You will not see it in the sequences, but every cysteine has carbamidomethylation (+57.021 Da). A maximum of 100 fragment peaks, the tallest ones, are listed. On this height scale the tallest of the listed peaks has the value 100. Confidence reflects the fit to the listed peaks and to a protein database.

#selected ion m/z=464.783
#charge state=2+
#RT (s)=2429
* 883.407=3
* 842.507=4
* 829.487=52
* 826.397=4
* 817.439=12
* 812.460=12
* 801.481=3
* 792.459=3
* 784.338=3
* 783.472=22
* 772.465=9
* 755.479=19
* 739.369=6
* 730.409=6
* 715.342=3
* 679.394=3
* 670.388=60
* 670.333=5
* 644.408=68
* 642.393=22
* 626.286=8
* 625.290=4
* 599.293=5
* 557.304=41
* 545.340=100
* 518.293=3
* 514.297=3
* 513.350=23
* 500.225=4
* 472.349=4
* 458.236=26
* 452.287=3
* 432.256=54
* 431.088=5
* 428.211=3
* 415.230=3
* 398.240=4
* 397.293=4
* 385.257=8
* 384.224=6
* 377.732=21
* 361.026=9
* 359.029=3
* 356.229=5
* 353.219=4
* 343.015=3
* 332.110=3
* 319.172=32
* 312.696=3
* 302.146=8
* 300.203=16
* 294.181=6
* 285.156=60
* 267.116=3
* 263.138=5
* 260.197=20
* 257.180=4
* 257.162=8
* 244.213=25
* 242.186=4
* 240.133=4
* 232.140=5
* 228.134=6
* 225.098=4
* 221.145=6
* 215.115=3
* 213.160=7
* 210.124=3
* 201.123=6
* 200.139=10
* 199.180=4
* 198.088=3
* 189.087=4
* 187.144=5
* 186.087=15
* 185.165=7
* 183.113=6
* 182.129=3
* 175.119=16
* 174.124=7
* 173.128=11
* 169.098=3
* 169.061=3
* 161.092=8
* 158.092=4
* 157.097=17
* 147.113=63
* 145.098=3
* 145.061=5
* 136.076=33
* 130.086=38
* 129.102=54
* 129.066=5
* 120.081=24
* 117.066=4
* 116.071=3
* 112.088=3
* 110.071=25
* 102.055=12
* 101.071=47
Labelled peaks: 175.119 y1, 232.140 y2, 319.172 y3, 432.256 y4, 545.340 y5, 644.408 y6, 772.465 y7, 829.487 y8, 157.097 b2, 285.156 b3, 384.224 b4, 158.092 y1-NH3, 215.115 y2-NH3, 302.146 y3-NH3, 415.230 y4-NH3, 377.732 y7-H2O²⁺, 812.460 y8-NH3, 129.102 a2, 257.162 a3, 356.229 a4, 398.240 int(GQVL), 101.071 immonium Q, 112.088 immonium R-NH3
Best candidate: VGQVLISGR
Certainty: very high
PTMs: none
Formula: C40H73N13O12
Calculated mass: 927.5502 Da
Cleavages seen: 8 of 8
Source protein: Ribosomal protein L10, putative (EHI_044810, C4LTA0)
Species: Entamoeba histolytica
Neutral mass: 927.551 Da
Stretches of unproven order: none

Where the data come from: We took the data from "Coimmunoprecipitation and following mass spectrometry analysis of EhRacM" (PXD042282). The sample analysed here came from Entamoeba histolytica HM-1:IMSS. Sample details: strain: HM-1:IMSS; material: trophozoites; genotype: empty vector (pEhEx-HA mock); treatment: DSP crosslinking; medium: BIS medium; extract: anti-HA co-immunoprecipitation eluate. The proteins underwent trypsin digestion. Mass spectrometer: Orbitrap Fusion Lumos.